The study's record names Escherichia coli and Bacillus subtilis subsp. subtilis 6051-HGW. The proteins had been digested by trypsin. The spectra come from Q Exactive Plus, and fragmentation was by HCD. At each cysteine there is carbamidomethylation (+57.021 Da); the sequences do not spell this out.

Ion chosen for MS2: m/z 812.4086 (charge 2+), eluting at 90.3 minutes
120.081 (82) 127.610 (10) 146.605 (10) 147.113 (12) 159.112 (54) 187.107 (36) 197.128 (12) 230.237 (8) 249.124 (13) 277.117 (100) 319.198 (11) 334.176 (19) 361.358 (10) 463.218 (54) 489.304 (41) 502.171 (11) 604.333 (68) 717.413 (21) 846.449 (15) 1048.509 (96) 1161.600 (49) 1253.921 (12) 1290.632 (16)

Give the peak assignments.
imm(F) 120.08
y1 147.11
a2 159.11
b2 187.11
FE-CO internal 249.12
FE internal 277.12
y3 319.20
b3 334.18
b4 463.22
y5 489.30
y6 604.33
y7 717.41
y8 846.45
y10 1048.51
y11 1161.60
y12 1290.63

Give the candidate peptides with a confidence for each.
SVFEISDEIN[Deamidated]GLATK
Confidence: 0.99